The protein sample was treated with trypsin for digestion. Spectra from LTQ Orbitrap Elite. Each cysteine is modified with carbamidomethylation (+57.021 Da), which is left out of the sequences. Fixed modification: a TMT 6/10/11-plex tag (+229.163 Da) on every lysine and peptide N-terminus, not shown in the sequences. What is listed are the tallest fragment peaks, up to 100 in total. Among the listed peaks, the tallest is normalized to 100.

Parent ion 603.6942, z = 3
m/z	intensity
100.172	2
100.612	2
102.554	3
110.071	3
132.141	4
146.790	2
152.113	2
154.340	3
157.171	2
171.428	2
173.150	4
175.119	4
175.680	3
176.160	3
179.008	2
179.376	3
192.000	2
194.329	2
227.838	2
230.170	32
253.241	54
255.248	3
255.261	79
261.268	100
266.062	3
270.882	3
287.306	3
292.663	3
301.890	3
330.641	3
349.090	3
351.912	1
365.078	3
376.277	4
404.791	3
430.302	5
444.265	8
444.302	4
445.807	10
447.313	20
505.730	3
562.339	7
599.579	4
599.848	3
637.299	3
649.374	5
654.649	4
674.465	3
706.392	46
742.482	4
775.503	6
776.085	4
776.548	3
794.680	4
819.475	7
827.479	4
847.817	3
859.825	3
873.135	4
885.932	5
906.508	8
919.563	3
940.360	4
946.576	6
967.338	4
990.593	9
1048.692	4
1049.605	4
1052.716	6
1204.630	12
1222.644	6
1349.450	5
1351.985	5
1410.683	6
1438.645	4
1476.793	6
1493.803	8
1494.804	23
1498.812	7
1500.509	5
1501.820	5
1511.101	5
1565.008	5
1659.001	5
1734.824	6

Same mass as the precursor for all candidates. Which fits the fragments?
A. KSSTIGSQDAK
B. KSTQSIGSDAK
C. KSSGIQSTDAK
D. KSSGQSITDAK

B
Ion matches (b and y): 5 for A, 11 for B, 5 for C and 6 for D.

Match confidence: confident
Assignments: 230.170: whole tag, 376.277: y1, 447.313: y2, 562.339: y3, 649.374: y4, 674.465: b2, 706.392: y5, 775.503: b3, 819.475: y6, 906.508: y7, 990.593: b5, 1204.630: y10-H2O, 1222.644: y10